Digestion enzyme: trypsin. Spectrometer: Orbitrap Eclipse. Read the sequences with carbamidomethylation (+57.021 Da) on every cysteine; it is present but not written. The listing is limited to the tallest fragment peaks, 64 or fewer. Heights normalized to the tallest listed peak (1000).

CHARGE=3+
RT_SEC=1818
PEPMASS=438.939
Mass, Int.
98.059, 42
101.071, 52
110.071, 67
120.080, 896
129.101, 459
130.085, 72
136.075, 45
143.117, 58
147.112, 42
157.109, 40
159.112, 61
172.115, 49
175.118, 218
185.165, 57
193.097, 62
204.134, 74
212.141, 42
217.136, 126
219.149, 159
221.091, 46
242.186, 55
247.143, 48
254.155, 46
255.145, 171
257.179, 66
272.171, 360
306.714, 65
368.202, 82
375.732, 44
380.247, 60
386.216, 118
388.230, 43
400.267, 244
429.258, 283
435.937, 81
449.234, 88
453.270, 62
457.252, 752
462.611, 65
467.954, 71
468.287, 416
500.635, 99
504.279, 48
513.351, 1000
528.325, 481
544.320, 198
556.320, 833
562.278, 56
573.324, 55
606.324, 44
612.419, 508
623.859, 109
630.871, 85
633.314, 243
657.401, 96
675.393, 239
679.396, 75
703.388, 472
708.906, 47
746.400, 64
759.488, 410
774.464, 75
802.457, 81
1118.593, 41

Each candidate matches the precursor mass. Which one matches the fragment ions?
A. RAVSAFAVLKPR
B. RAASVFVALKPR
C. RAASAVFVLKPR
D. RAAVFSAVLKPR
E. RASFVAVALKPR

RAASAVFVLKPR (C).

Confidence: 99%
Annotated peaks:
y1 +R	175.118
y2 +P	272.171
y3 +K	400.267
y4 +L	513.351
y4++	257.179
y5 +V	612.419
y5++	306.714
y6 +F	759.488
y6++	380.247
b4	386.216
b5 +A	457.252
b6 +V	556.320
b7 +F	703.388
b8 +V	802.457
y1-H2O	157.109
y2-NH3	255.145
b4-H2O	368.202
a5	429.258
a6	528.325
a7	675.393
a8	774.464
internal VF-CO	219.149
internal LK	242.186
internal VF	247.143
immonium F	120.080